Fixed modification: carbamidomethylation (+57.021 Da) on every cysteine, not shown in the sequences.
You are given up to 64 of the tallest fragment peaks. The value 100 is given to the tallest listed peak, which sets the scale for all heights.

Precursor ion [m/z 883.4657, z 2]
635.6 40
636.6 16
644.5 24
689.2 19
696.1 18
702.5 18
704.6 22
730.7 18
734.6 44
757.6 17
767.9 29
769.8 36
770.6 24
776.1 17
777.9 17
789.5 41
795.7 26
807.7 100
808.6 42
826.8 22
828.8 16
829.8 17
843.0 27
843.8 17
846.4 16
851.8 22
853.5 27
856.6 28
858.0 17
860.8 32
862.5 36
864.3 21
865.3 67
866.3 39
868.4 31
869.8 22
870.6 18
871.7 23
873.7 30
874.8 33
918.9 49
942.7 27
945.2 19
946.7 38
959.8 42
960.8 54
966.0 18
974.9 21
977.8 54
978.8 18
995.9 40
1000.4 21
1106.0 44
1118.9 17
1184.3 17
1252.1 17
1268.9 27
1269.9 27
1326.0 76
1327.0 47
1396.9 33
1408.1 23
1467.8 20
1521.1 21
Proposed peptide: NLAAAGYQVAGDYILAR
Match confidence: 99%
Molecular formula: C79H124N22O24 | Share of listed intensity explained: 42% | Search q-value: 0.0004 | Species: Selaginella moellendorffii
Matched peaks: 635.6 -> y5, 807.7 -> y7, 977.8 -> y9, 1106.0 -> y10, 1268.9 -> y11, 1326.0 -> y12, 1396.9 -> y13, 734.6 -> y14²⁺, 826.8 -> y16²⁺, 789.5 -> b8, 959.8 -> b10, 1521.1 -> b15, 644.5 -> b7-NH3, 871.7 -> b9-NH3, 942.7 -> b10-NH3, 874.8 -> precursor-H2O²⁺, 636.6 -> y5 isotope, 808.6 -> y7 isotope, 978.8 -> y9 isotope, 1269.9 -> y11 isotope, 1327.0 -> y12 isotope

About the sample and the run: Sample: Selaginella moellendorffii. Conditions of this sample: run type: fraction series; material: green tissue; extract: native protein extract, size exclusion chromatography; fraction: SEC fraction 33. Digestion was done with trypsin. The mass spectrometer was Orbitrap Fusion Lumos. MS2 resolution: low (0.5 m/z tolerance).